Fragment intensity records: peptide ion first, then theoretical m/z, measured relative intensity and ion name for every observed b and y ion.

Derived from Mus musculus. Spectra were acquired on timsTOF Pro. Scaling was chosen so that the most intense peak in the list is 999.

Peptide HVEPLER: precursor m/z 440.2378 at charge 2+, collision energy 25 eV
(366.177,315) b3
(514.298,815) y4
(576.314,776) b5
(643.341,999) y5
(742.409,605) y6

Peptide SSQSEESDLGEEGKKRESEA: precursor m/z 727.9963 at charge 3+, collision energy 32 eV
(303.130,243) b3
(390.162,999) b4
(519.205,467) b5
(581.789,514) y10(2+)
(591.273,336) y5
(610.299,859) y11(2+)
(648.247,467) b6
(719.368,84) y6
(724.355,541) y13(2+)
(767.871,765) y14(2+)
(832.392,868) y15(2+)
(896.913,747) y16(2+)
(904.485,112) y8
(940.429,915) y17(2+)
(1004.459,327) y18(2+)
(1033.527,252) y9

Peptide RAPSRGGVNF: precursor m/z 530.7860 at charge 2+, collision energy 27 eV
(379.198,343) y3
(412.230,195) b4
(568.331,59) b5
(649.342,360) y6
(682.374,136) b7
(736.374,213) y7
(781.443,284) b8
(833.426,573) y8
(904.464,999) y9

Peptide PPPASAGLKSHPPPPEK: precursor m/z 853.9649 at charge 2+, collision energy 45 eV
(363.203,581) b4
(450.235,799) b5
(470.261,536) y4
(567.314,390) y5
(664.366,999) y6
(691.377,409) b8
(801.425,354) y7
(819.472,427) b9
(888.457,254) y8
(1016.552,663) y9
(1043.563,963) b11

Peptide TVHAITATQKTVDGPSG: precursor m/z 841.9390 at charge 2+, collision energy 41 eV
(317.146,884) y4
(338.182,791) b3
(409.219,728) b4
(432.173,593) y5
(522.303,510) b5
(531.241,219) y6
(623.351,552) b6
(632.289,125) y7
(694.388,999) b7
(760.384,333) y8
(795.436,229) b8
(888.442,624) y9
(923.495,791) b9
(989.490,229) y10
(1051.589,853) b10
(1060.527,114) y11

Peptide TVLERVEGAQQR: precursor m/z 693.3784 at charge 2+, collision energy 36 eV
(431.236,861) y3
(502.273,999) y4
(559.295,775) y5
(599.351,964) b5
(688.337,879) y6
(698.420,775) b6
(787.406,723) y7
(827.462,482) b7
(884.484,568) b8
(955.521,758) b9
(1083.579,879) b10

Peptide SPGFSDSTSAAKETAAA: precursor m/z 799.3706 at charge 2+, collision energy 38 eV
(333.177,999) y4
(389.182,253) b4
(462.219,316) y5
(476.214,557) b5
(590.314,569) y6
(591.241,911) b6
(661.352,721) y7
(678.273,379) b7
(732.389,683) y8
(779.321,468) b8
(819.421,809) y9
(866.353,139) b9
(920.468,316) y10
(937.390,240) b10
(1007.500,405) y11
(1008.427,645) b11

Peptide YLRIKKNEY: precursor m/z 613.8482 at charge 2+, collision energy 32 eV
(311.124,361) y2
(425.167,374) y3
(433.256,528) b3
(546.340,316) b4
(553.262,999) y4
(674.435,297) b5
(681.357,206) y5
(794.441,361) y6
(802.530,780) b6
(916.573,290) b7
(950.542,303) y7
(1045.615,264) b8
(1063.626,258) y8